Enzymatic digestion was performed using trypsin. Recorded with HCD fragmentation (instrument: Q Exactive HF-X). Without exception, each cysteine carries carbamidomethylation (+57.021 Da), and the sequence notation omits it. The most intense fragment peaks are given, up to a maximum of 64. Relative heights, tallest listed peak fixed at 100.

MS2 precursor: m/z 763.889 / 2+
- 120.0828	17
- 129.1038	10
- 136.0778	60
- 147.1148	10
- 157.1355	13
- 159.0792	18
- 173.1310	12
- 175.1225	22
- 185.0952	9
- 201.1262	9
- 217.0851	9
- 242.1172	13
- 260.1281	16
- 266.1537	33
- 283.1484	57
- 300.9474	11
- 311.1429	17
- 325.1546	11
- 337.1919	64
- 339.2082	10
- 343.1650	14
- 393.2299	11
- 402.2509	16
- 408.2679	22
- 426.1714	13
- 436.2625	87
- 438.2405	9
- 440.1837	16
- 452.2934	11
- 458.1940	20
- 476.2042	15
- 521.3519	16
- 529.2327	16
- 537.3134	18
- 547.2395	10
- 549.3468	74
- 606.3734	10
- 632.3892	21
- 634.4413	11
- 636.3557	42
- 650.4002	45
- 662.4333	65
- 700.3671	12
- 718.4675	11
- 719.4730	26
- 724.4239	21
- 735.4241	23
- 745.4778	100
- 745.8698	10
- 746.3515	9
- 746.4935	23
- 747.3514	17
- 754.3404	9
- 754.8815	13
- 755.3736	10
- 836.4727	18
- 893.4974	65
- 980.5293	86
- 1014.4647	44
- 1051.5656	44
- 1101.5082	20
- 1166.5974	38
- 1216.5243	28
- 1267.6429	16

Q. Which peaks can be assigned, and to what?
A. 980.5293 -> y10; 893.4974 -> y9; 1051.5656 -> y11; 636.3557 -> y6; 1166.5974 -> y12; 735.4241 -> y7; 175.1225 -> y1; 458.1940 -> b5-H2O; 836.4727 -> y8; 159.0792 -> b2; 120.0828 -> immonium F; 529.2327 -> b6-H2O; 402.2509 -> y4; 260.1281 -> b3; 1267.6429 -> y13; 476.2042 -> b5; 343.1650 -> b4-H2O; 242.1172 -> b3-H2O; 754.8815 -> precursor-H2O++; 755.3736 -> precursor-NH3++; 547.2395 -> b6

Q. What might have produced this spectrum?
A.
1. TGTTDASGTVSFGGLR: 99%

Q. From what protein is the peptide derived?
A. Gram-positive cocci surface proteins LPxTG domain-containing protein (CNY62_05655, A0A291BXI3, Brochothrix thermosphacta), residues 1150 to 1165; number of other genes with the same peptide: 1.